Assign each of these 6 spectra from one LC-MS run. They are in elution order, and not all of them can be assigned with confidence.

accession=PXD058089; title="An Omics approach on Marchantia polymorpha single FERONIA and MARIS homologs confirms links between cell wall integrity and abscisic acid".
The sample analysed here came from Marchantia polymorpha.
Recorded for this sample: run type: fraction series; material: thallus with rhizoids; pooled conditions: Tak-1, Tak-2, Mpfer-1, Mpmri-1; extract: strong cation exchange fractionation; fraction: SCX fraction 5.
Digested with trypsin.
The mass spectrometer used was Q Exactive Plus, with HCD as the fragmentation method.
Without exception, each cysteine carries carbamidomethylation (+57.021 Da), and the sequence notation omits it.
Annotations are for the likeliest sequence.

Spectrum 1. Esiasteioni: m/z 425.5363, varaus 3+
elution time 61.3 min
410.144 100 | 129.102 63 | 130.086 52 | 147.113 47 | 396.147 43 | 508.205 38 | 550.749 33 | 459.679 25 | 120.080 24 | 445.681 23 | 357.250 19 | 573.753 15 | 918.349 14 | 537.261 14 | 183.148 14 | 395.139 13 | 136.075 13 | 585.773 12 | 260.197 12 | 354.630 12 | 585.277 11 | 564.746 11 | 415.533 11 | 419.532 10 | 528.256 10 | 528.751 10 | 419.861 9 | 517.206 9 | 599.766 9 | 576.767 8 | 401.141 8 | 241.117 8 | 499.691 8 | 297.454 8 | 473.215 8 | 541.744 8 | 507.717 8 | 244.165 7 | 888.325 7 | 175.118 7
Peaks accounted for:
* 147.113 = y1 +K
* 260.197 = y2 +L
* 357.250 = y3 +P
* 537.261 = y9 2+
* 918.349 = b8
* 129.102 = y1-H2O
* 130.086 = y1-NH3
* 528.256 = y9-H2O 2+
* 528.751 = y9-NH3 2+
* 585.277 = y10-H2O 2+
* 585.773 = y10-NH3 2+
* 419.532 = parent-H2O 3+
* 419.861 = parent-NH3 3+
* 136.075 = Y immonium
Plausible peptides: {"SNYISSEVPLK with a calcium ion in place of two protons (+37.947 Da) (unlocalised)": 0.40, "another sequence or form": 0.60}

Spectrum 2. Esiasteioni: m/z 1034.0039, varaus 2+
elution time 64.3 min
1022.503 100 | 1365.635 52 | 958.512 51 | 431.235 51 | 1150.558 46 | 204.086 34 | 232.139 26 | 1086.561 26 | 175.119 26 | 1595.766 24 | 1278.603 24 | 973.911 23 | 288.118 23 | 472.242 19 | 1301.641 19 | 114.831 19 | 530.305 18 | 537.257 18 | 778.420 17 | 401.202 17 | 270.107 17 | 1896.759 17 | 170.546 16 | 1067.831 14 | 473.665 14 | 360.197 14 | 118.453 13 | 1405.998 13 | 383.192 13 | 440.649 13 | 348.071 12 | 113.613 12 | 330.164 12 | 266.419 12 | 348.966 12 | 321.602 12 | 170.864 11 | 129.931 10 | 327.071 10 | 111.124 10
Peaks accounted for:
* 175.119 = y1 +R
* 232.139 = y2 +G
* 360.197 = y3 +Q
* 431.235 = y4 +A
* 530.305 = y5 +V
* 778.420 = y7 +FT
* 1022.503 = y9 +PM(+15.99)
* 1150.558 = y11 +GA
* 1278.603 = y12 +Q
* 1365.635 = y13 +S
* 288.118 = b3 +ASE
* 401.202 = b4 +L
* 472.242 = b5 +A
* 958.512 = y9-CH4SO
* 1086.561 = y11-CH4SO
* 270.107 = b3-H2O
* 383.192 = b4-H2O
* 330.164 = internal-SEL
Plausible peptides: {"ASELATQSQGAPM(+15.99)FTVAQGR isolated at M+1": 0.95}
Mods: oxidation on M13
Residues the ladder does not order: A1-E3, T6-Q7, G10-A11, P12-M13, F14-T15

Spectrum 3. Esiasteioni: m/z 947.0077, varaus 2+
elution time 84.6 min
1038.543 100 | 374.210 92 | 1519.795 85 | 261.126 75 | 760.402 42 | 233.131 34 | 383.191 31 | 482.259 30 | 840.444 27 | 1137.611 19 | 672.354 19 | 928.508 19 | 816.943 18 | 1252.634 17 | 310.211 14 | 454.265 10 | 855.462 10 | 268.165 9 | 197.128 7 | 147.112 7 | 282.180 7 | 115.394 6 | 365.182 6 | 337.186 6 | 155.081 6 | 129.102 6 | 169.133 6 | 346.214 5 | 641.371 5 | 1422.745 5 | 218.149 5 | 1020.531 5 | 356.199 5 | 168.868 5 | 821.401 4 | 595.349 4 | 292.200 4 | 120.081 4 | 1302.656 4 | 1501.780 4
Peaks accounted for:
* 147.112 = y1 +K
* 218.149 = y2 +A
* 672.354 = y6
* 840.444 = y8 +PA
* 1038.543 = y10 +PT
* 1137.611 = y11 +V
* 1252.634 = y12 +D
* 1422.745 = y14 +GL
* 1519.795 = y15 +P
* 760.402 = y15 2+
* 816.943 = y16 2+ +L
* 261.126 = b2 +M(+15.99)I
* 374.210 = b3 +L
* 641.371 = b6 +PGL
* 855.462 = b8 +DV
* 129.102 = y1-H2O
* 1020.531 = y10-H2O
* 1501.780 = y15-H2O
* 197.128 = b2-CH4SO
* 310.211 = b3-CH4SO
* 356.199 = b3-H2O
* 233.131 = a2
* 346.214 = a3
* 155.081 = internal-PG
* 268.165 = internal-LPG
* 383.191 = internal-PGLD
* 482.259 = internal-PGLDV
Plausible peptides: {"M(+15.99)ILPGLDVPTPAPEEVAK": 0.99}
Mods: oxidation on M1
Peptide ends: one end was not made by the enzyme
Residues the ladder does not order: M1-I2, G5-L6, P9-T10, P11-A12, P13-V16

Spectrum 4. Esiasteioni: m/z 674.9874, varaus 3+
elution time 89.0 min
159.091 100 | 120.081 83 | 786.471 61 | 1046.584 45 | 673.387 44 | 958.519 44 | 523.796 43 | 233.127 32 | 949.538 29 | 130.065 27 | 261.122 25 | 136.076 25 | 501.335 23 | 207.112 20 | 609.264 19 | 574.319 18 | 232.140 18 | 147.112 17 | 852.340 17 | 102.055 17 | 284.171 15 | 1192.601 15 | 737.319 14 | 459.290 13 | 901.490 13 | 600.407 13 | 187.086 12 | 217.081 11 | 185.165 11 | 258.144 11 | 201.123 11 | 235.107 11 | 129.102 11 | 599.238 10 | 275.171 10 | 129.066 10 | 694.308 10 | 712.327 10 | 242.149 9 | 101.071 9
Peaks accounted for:
* 147.112 = y1 +K
* 275.171 = y2 +Q
* 459.290 = y4 +AL
* 574.319 = y5 +D
* 673.387 = y6 +V
* 786.471 = y7 +L
* 949.538 = y8 +Y
* 1046.584 = y9 +P
* 523.796 = y9 2+
* 217.081 = b2 +TD
* 129.102 = y1-H2O
* 258.144 = y2-NH3
* 233.127 = internal-PY-CO
* 242.149 = internal-LQ
* 261.122 = internal-PY
* 101.071 = Q immonium
* 102.055 = E immonium
* 136.076 = Y immonium
* 159.091 = W immonium
Plausible peptides: {"TDDNNETWPYLVDALQK isolated at M+1": 0.98}
Mods: none
Residues the ladder does not order: T1-D2, D3-W8, A14-L15

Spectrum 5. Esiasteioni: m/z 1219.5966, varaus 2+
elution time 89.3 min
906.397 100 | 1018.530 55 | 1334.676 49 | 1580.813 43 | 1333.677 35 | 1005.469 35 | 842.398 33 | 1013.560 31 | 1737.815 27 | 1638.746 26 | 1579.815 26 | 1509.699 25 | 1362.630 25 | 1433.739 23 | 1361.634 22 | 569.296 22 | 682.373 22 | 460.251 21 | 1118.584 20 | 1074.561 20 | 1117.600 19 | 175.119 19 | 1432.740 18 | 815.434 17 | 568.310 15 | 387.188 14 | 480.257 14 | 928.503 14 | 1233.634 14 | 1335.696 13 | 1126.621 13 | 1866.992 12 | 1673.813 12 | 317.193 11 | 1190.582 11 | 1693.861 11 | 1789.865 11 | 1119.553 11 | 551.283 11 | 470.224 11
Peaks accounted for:
* 175.119 = y1 +R
* 460.251 = y4 +GEV
* 906.397 = y8
* 1005.469 = y9 +V
* 1361.634 = y13
* 387.188 = b4
* 928.503 = b9
* 842.398 = y8-CH4SO
* 682.373 = b7-H2O
* 1362.630 = y13 iso1
Plausible peptides: {"LGSEITVVEFGDAIVPSM(+15.99)DGEVR isolated at M+2": 0.85, "another sequence or form": 0.15}
Mods: oxidation on M18
Residues the ladder does not order: L1-E4, I5-E9, G11-I14, P16-D19, G20-V22

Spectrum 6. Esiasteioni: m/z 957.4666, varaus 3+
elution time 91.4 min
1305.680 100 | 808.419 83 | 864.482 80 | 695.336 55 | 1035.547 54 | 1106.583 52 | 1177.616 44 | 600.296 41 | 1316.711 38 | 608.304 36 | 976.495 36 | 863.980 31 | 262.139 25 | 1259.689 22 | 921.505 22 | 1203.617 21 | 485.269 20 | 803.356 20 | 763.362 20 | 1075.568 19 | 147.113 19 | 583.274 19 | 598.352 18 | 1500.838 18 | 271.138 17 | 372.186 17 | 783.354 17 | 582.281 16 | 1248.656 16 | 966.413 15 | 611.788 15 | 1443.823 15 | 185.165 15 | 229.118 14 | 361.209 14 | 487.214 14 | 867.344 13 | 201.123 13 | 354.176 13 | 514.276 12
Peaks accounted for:
* 147.113 = y1 +K
* 262.139 = y2 +D
* 361.209 = y3 +V
* 608.304 = y5 +GW(+3.99)
* 695.336 = y6 +S
* 808.419 = y7 +L
* 921.505 = y8 +I
* 1035.547 = y9 +N
* 1106.583 = y10 +A
* 1177.616 = y11 +A
* 1248.656 = y12 +A
* 1305.680 = y13 +G
* 229.118 = b2 +LD
* 600.296 = b6
* 763.362 = b7 +Y
* 583.274 = b6-NH3
* 803.356 = b8-NH3
* 201.123 = a2
* 271.138 = internal-NGV
* 372.186 = internal-TNGV
Plausible peptides: {"LDTNGVYGSTQSENVGAAANILSGW(+3.99)VDK": 0.85, "another sequence or form": 0.15}
Mods: oxidation to kynurenine on W25
Residues the ladder does not order: L1-D2, T3-V6, G8-V15, G24-W25